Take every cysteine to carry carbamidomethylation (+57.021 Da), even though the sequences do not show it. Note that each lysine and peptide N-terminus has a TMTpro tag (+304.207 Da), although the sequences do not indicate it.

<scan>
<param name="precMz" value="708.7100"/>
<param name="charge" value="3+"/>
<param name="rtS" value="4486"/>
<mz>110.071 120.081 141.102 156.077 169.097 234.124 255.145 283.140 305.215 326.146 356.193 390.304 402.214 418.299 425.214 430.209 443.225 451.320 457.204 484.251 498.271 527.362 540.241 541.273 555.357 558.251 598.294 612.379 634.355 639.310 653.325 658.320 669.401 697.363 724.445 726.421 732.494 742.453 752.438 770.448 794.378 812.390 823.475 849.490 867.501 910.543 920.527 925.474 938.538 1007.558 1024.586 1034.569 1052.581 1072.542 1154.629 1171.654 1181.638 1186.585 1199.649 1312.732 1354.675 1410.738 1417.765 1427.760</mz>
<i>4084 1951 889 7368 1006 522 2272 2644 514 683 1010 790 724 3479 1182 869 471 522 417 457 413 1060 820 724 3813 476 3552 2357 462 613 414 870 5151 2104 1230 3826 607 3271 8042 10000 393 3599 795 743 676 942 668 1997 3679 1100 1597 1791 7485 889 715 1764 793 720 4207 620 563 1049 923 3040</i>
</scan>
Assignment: LHGGTPANFLDVGGGATVH (very strong, 99%)
Mods: only the fixed ones
Formula: C88[13C]7H147N25[15N]2O28
Precursor mass error: -0.1 ppm
Share of listed intensity explained: 86%
Cleavages seen: 17 of 18
Source protein: Succinate--CoA ligase [ADP-forming] subunit beta, mitochondrial (Sucla2, A0A8I6A1U8)
Residues: 325-343
Organism: Rattus norvegicus
Measured neutral mass: 2123.108 Da
Specificity: one end was not made by the enzyme
Order taken from the database: G15-A16
Annotation: b5 at 770.448 | b5-H2O at 752.438 | b8 at 1052.581 | y1 at 156.077 | b4 at 669.401 | b9 at 1199.649 | Imm-H at 110.071 | b2 at 555.357 | b7 at 938.538 | y9 at 812.390 | y7 at 598.294 | b1 at 418.299 | a5 at 742.453 | b11 at 1427.760 | internal PAN at 283.140 | b3 at 612.379 | y2 at 255.145 | y8 at 697.363 | y10 at 925.474 | Imm-F at 120.081 | b8-H2O at 1034.569 | a9 at 1171.654 | a8 at 1024.586 | a2 at 527.362 | b11-NH3 at 1410.738 | y3 at 356.193 | internal PA at 169.097 | a7 at 910.543 | internal PA-CO at 141.102 | y11 at 1072.542 | internal PANFLD at 658.320 | internal PANF at 430.209 | b9-H2O at 1181.638 | a1 at 390.304 | b6-H2O at 849.490 | y6 at 541.273 | y12 at 1186.585 | b6 at 867.501 | b7-H2O at 920.527 | b10 at 1312.732 | y14 at 1354.675 | intact tag at 305.215 | y5 at 484.251 | y9-H2O at 794.378

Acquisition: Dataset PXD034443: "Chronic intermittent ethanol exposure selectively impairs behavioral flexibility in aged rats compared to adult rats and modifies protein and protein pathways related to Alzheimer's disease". The biological material was derived from Rattus norvegicus. Young adult (8 weeks) and aged (70 weeks) rats received ethanol or water by gavage every other day ten times, then were tested for spatial memory and behavioral flexibility. Hippocampal proteomes and phosphoproteomes were compared between ethanol- and water-treated rats within each age group using TMTpro multiplexing, with one plex per age group fractionated into many runs. Conditions of this sample: material: hippocampus; time: young adult (8 weeks old at start); tmt mix: ethanol gavage and water gavage rats; fraction: 5. Proteins were digested with trypsin. Recorded on Q Exactive HF.